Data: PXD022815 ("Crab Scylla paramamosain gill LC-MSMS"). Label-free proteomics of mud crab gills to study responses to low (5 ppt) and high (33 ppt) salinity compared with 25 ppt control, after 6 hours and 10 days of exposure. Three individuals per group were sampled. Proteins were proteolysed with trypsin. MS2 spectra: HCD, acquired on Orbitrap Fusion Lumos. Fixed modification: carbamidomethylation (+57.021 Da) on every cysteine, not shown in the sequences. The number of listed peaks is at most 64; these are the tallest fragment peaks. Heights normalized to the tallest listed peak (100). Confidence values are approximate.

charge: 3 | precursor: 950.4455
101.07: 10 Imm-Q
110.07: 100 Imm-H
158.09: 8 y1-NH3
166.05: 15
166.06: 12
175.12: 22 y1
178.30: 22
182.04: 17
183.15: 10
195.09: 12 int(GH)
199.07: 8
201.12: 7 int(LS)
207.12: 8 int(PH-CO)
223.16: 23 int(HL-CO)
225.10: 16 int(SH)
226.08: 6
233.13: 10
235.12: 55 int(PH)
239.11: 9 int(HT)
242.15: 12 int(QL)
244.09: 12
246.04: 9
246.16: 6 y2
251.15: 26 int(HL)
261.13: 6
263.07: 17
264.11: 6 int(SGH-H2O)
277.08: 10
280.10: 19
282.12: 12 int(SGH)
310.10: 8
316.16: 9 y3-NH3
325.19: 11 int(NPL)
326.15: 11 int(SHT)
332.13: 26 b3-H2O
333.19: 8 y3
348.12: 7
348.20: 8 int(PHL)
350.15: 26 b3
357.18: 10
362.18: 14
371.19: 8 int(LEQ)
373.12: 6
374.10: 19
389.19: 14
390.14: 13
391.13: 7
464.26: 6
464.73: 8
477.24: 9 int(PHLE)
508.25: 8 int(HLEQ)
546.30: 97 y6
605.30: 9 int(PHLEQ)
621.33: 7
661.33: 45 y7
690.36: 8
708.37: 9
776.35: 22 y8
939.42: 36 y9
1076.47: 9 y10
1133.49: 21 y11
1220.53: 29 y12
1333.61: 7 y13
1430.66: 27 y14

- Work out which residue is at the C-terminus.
  Arginine [R].

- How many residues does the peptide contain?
  26 residues.

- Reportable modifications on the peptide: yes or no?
  None.

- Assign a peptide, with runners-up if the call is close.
  1. DPHLEQLSHTFNPLSGHYDDGGVSAR [99%]

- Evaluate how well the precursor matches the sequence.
  A theoretical m/z of 950.4461 puts the error at -0.6 ppm.